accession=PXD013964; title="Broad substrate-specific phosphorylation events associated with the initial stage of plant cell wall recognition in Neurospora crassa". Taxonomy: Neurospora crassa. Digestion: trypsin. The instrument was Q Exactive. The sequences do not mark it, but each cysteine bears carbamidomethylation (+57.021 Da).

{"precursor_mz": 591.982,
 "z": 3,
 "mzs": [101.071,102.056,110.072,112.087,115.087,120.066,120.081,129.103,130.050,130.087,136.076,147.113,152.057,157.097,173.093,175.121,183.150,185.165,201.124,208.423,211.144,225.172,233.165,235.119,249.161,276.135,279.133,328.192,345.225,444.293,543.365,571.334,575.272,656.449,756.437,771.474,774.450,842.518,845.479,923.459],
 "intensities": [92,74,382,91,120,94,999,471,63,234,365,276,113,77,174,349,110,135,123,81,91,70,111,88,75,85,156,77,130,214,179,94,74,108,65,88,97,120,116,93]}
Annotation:
mz,ion
175.121,y1+
345.225,y3+
444.293,y4+
543.365,y5+
656.449,y6+
771.474,y7+
842.518,y8+
328.192,y3-NH3+
102.056,imm E
112.087,imm R-NH3
Best hit: SGETEDVTIADIVVGIR, probability 90%
Modified residues: none | Chemical formula: C75H128N20O29 | Explained intensity: 22% | Bonds covered: 7 of 16 | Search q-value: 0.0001 | Source protein: Enolase (emp-7, Q7RV85) | Residues: 377-393 | Protein's organism: Neurospora crassa | Neutral mass: 1772.924 Da | Residues the ladder does not order: S1-I9, G15-I16